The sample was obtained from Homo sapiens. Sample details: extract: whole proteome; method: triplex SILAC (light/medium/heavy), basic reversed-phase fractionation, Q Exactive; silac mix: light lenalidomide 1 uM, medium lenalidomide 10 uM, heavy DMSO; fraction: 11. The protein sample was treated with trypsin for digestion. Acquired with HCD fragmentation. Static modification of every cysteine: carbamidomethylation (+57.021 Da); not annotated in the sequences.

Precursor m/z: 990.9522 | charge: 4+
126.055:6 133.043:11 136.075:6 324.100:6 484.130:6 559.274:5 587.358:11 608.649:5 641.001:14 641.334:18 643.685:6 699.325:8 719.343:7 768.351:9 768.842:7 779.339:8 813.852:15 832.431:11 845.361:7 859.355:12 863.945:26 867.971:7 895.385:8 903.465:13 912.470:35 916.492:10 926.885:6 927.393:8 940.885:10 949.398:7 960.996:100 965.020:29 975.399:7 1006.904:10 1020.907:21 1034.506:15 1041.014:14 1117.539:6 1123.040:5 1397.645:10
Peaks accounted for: 961.00: y17^2+ | 912.47: y16^2+ | 863.95: y15^2+ | 1020.91: b16^2+ | 641.33: y17^3+ isotope | 1034.51: b9 | 641.00: y17^3+ | 1041.01: y18^2+ | 903.47: b8 | 859.36: b14^2+ | 587.36: y5 | 832.43: b7 | 133.04: imm. C(cam) | 1397.65: b12 | 940.89: b15^2+ | 699.33: b12^2+ | 779.34: b13^2+ | 719.34: b6 | 949.40: b23^3+ | 484.13: int. CCY | 1117.54: b10-H2O | 136.08: imm. Y | 324.10: int. CY | 608.65: y16^3+ | 559.27: b10-H2O^2+
ID: TLTHEHLAMTFDCCYCPPPPCQEAISKEPIVMK
Probability correct: 0.90
Modifications: only the fixed ones
Elemental formula: C171H266N44O52S6
Theoretical neutral mass: 3959.7847 Da
Precursor mass error: -1.3 ppm
Share of listed intensity explained: 73%
Protein match: N-acetyltaurine hydrolase (PTER, Q96BW5)
Species: Homo sapiens